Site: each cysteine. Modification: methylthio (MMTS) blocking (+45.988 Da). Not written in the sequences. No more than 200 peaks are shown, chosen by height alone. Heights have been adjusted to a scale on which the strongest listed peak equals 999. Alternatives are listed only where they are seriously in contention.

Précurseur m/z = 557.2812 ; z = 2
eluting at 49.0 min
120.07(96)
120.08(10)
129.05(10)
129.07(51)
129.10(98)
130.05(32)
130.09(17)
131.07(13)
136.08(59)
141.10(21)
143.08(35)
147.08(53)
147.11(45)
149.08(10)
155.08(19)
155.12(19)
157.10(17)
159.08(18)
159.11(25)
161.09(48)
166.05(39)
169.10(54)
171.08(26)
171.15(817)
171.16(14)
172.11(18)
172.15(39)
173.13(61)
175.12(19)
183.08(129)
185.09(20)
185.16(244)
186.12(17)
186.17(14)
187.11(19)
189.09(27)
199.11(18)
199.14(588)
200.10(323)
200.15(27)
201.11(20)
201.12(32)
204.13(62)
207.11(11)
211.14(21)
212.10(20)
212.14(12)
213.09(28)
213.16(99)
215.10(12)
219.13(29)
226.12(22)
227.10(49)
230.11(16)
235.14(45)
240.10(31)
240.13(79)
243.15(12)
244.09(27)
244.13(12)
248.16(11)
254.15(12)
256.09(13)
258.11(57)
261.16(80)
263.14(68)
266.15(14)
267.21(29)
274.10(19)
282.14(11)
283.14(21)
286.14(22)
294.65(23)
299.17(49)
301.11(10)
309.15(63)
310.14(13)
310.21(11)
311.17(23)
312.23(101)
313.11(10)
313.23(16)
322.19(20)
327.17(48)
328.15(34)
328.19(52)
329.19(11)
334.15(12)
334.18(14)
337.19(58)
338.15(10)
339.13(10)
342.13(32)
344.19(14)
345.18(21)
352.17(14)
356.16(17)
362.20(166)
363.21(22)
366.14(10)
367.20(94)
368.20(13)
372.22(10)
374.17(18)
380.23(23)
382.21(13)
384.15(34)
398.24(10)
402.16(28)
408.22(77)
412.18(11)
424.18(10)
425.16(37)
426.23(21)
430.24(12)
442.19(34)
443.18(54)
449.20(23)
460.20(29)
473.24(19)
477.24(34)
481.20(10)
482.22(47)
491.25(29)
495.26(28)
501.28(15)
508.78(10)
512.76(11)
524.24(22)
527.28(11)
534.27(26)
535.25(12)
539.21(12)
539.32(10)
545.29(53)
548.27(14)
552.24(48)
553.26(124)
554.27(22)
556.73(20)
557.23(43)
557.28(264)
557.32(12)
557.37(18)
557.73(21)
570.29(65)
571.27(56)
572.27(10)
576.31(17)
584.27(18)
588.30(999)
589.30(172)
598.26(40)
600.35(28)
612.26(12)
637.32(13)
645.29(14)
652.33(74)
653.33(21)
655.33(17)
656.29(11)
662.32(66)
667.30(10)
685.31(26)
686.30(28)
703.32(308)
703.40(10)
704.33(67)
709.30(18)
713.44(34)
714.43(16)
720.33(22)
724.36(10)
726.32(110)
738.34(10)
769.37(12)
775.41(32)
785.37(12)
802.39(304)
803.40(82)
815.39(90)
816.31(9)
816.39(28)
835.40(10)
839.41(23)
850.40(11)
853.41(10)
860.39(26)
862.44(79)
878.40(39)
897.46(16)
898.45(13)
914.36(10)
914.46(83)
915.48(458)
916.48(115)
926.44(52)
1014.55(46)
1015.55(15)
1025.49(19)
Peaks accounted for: 200.10 (b2); 183.08 (b2-NH3); 553.26 (y5); 129.10 (y1-H2O); 367.20 (y3); 815.39 (y7); 914.46 (y8); 652.33 (y6); 204.13 (y2); 136.08 (immonium Y); 299.17 (b3); 482.22 (y4); 147.11 (y1); 816.39 (y7 isotope); 554.27 (y5 isotope); 653.33 (y6 isotope); 201.11 (b2 isotope); 1025.49 (y9-NH3); 187.11 (y2-NH3); 172.11 (a2); 186.12 (y2-H2O); 130.09 (y1-NH3); 368.20 (y3 isotope); 535.25 (y5-H2O); 282.14 (b3-NH3); 512.76 (y9-H2O²⁺)
Best match: AQVYVADYGK [90%]
Elemental formula: C51H76N12O16 | Calculated monoisotopic mass: 1112.5502 Da | Error: -2.1 ppm | Explained intensity: 14% | Cleavages seen: 8 of 9 | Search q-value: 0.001 | Protein: Altered inheritance of mitochondria protein 24, mitochondrial (Mp_4g15130, A0AAF6BA37) | Residues: 98-107 | Neutral mass: 1112.548 Da

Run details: The sample originates from Marchantia polymorpha. The protease here was trypsin. The peptide ions were fragmented by HCD; the mass spectrometer was Orbitrap Exploris 480.